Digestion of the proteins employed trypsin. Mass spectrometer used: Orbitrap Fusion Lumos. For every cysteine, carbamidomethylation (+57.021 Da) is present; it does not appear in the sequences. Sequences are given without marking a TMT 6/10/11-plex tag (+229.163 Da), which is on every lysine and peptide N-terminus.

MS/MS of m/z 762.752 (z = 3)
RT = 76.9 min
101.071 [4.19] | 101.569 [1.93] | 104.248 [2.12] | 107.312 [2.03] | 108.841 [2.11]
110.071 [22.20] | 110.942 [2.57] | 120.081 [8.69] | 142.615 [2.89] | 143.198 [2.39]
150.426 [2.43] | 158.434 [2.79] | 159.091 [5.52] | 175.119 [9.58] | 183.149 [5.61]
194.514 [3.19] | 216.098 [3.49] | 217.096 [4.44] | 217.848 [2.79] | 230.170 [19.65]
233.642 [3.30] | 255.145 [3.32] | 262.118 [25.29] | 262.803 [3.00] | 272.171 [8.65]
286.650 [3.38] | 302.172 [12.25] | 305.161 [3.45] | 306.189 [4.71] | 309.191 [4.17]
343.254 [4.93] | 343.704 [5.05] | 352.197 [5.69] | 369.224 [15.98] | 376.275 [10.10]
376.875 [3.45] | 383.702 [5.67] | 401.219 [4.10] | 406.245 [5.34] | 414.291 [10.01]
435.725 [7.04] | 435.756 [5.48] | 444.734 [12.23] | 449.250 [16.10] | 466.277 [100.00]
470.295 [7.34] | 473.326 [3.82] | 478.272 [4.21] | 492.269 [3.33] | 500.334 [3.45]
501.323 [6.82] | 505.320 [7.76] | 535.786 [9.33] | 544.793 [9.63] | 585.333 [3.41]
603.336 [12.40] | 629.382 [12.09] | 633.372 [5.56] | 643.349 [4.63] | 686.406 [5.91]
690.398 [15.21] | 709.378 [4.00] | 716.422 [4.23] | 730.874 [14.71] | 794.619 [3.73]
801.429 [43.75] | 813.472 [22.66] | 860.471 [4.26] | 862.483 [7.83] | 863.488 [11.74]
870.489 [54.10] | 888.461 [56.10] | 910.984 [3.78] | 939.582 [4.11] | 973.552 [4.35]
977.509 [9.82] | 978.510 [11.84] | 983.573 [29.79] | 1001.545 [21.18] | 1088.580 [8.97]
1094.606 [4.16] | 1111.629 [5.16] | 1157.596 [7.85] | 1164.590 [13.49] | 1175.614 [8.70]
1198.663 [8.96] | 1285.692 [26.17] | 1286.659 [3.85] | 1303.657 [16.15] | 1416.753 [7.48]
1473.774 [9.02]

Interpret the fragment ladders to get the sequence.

Taking the precursor at m/z 762.752 with its charge of 3+, we get a neutral mass of 2285.234 Da.

From the C-terminus, the y series, with water plus one proton (19.018) as its origin:
y1 175.119: +156.101 = R
y2 272.171: +97.052 = P
y3 369.224: +97.053 = P
y4 466.277: +97.053 = P
y5 603.336: +137.059 = H
y6 716.422: +113.086 = L/I
y7 813.472: +97.050 = P
y8 870.489: +57.017 = G
y9 983.573: +113.084 = L/I
y10 1111.629: +128.056 = Q
y11 1198.663: +87.034 = S
y12 1285.692: +87.029 = S
What is left from the last y ion to MH+: 1000.55 = residues left unassigned

From a start of one proton (1.007), the b ions read from the N-terminal end:
b1 343.254: +342.247 = L/I with the terminal +229.16
b2 414.291: +71.037 = A
b3 501.323: +87.032 = S
b4 629.382: +128.059 = Q
b5 686.406: +57.024 = G
b6 801.429: +115.023 = D
b7 888.461: +87.032 = S
b8 1001.545: +113.084 = L/I
b9 1088.580: +87.035 = S
b10 1175.614: +87.034 = S
b11 1303.657: +128.043 = Q
b12 1416.753: +113.096 = L/I
b13 1473.774: +57.021 = G

Match = LASQGDSISSQLGPIHPPPR, mass (calc.) = 2285.233 Da. These steps cannot tell L from I.

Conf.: 99%
Fragment annotation: imm Q = 101.071, imm H = 110.071, y1 = 175.119, int. SQ = 216.098, cleaved tag = 230.170, y4++ = 233.642, y2-NH3 = 255.145, y2 = 272.171, y5++ = 302.172, b1 = 343.254, y3-NH3 = 352.197, y3 = 369.224, b2 = 414.291, y4-NH3 = 449.250, y4 = 466.277, a3 = 473.326, b3 = 501.323, y5 = 603.336, b4 = 629.382, y12++ = 643.349, b5 = 686.406, y6 = 716.422, b6 = 801.429, y7 = 813.472, a7 = 860.471, y8 = 870.489, b7 = 888.461, b16++ = 910.984, a8 = 973.552, y9 = 983.573, b8 = 1001.545, b9 = 1088.580, y10-NH3 = 1094.606, y10 = 1111.629, b10-H2O = 1157.596, b10 = 1175.614, y11 = 1198.663, y12 = 1285.692, b11 = 1303.657, b12 = 1416.753, b13 = 1473.774